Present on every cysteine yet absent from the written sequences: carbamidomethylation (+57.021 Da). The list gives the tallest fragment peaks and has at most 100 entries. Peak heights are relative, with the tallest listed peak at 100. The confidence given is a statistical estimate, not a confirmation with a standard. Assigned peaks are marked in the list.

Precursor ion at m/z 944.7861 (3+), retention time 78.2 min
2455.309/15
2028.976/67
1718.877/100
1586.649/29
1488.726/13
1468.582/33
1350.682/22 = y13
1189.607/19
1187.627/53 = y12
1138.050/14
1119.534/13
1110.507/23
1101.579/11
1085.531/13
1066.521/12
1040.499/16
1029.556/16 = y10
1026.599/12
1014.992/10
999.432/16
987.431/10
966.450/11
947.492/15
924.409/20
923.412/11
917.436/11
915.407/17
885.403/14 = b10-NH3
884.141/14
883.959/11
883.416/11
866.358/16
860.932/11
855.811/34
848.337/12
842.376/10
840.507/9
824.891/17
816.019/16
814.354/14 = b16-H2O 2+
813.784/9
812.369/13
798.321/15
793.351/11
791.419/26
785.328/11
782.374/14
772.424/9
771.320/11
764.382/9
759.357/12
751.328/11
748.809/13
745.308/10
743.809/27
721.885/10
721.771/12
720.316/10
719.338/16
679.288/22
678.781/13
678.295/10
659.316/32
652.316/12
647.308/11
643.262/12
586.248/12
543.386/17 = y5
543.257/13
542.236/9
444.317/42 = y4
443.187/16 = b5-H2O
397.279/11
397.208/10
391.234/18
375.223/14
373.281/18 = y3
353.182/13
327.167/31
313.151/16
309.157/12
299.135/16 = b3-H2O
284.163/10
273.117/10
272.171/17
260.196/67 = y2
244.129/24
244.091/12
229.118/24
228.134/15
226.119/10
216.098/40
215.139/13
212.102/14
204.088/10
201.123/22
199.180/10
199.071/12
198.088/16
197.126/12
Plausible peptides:
1) TSQSGVSGTPTNNNHYSAGDNAEVAILK (prob. 90%)
Modifications: none
Formula: C117H186N36O46
Calculated mass: 2831.3322 Da
Error: +1.5 ppm
Matched intensity: 17%
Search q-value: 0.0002
Order taken from the database: T1-H15, S17-A18, G19-E23, L27-K28

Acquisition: The sample was obtained from Schistosoma mansoni. The sample: material: male posterior third (back end); time: adult, 45 days after mouse infection; sex: male. Protein cleavage by trypsin.